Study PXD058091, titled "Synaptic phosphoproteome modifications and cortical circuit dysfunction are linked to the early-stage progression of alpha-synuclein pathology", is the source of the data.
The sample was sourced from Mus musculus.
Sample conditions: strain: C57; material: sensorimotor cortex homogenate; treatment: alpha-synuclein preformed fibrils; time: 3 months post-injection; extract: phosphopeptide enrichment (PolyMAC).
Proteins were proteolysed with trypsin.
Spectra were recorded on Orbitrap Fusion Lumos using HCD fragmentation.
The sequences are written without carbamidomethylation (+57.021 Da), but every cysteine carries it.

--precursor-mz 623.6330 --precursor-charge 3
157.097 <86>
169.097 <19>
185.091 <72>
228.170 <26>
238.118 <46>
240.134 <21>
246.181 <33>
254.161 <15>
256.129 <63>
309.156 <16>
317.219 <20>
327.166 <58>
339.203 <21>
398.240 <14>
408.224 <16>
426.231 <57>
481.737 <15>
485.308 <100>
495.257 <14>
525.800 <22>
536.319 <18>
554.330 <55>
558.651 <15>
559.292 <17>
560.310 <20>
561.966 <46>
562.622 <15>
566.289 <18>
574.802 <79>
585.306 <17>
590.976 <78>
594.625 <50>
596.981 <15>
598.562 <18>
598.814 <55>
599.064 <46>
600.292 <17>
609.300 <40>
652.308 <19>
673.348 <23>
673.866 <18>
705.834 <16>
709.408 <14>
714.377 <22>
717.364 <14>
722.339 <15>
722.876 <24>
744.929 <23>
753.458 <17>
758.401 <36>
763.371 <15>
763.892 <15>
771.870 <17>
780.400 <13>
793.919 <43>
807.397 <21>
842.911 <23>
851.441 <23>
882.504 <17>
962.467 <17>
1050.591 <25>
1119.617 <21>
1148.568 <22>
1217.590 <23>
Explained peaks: a2 at 157.10, int. PA at 169.10, b2 at 185.09, y2-H2O at 228.17, b3-H2O at 238.12, int. PAA at 240.13, y2 at 246.18, b3 at 256.13, b4-H2O at 309.16, y3 at 317.22, b4 at 327.17, int. PAAV at 339.20, a5 at 398.24, b5-H2O at 408.22, b5 at 426.23, y9-H2O 2+ at 481.74, y5 at 485.31, y11-H3PO4 2+ at 525.80, b6-H2O at 536.32, b6 at 554.33, b12-H3PO4 2+ at 560.31, precursor-H3PO4 3+ at 590.98, y17 3+ at 594.63, b12-H2O 2+ at 600.29, b12 2+ at 609.30, y6 at 652.31, y13-H3PO4 2+ at 673.35, y13 2+ at 722.34, y14-H3PO4 2+ at 722.88, y8-H3PO4 at 753.46, y15-H3PO4 2+ at 758.40, y7-NH3 at 763.37, y14 2+ at 771.87, y7 at 780.40, y16-H3PO4 2+ at 793.92, y15 2+ at 807.40, y16 2+ at 842.91, y8 at 851.44, y9-H3PO4 at 882.50, y9-H2O at 962.47, y11-H3PO4 at 1050.59, b12-H3PO4 at 1119.62, y11 at 1148.57, b12 at 1217.59
Candidates:
  SPAAVKS[Phospho]PAEAKS[Phospho]PAAVK | secure
Modifications: phosphorylation on S7 and phosphorylation on S13 | Chemical formula: C75H131N21O30P2 | Mass error: -4.0 ppm | Bond coverage: 13 of 17 | Species: Mus musculus | Measured neutral mass: 1867.877 Da | Order taken from the database: P8-E10, P14-A15, V17-K18